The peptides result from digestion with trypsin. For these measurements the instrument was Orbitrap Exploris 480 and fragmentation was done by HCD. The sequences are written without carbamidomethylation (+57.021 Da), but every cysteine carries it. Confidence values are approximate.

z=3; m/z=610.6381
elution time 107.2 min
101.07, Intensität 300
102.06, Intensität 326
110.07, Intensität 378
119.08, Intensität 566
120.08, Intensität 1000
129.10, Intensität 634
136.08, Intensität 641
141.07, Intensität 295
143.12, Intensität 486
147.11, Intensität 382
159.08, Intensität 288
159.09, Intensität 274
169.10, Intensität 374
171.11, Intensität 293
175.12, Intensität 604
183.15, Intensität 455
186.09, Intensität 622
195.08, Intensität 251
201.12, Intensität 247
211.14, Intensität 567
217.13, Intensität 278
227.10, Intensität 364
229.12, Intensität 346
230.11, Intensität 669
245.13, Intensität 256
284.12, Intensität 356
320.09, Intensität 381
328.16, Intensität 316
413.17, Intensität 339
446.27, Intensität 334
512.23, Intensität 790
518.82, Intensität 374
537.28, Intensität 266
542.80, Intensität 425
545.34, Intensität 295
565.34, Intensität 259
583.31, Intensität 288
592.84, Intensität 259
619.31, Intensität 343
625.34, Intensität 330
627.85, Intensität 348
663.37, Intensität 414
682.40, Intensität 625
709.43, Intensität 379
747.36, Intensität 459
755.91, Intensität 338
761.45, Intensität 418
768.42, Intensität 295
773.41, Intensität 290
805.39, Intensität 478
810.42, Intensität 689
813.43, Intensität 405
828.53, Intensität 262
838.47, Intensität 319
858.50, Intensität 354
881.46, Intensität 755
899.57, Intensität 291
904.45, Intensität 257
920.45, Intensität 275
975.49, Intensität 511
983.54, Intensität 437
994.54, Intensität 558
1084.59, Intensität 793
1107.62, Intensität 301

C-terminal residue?
Arginine, i.e. R.

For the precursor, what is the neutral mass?
With 1.00728 as the proton mass, (m/z − 1.00728) × 3 = 1828.892 Da.

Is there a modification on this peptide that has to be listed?
Yes, oxidation on M3.

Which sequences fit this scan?
1) GDM[+15.9949]GGAAAVTGLMHVLASR (prob. 0.99)

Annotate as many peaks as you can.
1084.59 (y10) | 682.40 (y6) | 186.09 (internal GGA) | 175.12 (y1) | 983.54 (y9) | 542.80 (y10^2+) | 663.37 (y13^2+) | 813.43 (y7) | 320.09 (b3) | 110.07 (imm H) | 627.85 (y12^2+) | 755.91 (y16^2+) | 446.27 (y4) | 545.34 (y5) | 245.13 (y2-NH3)
Apparently also in the isolation window: TQGPIDILIANAAIEHR (3+, m/z 611.34): 230.11 (b2) | 625.34 (y5) | 810.42 (y7) | 838.47 (b8) | 881.46 (y8) | 994.54 (y9) | 1107.62 (y10)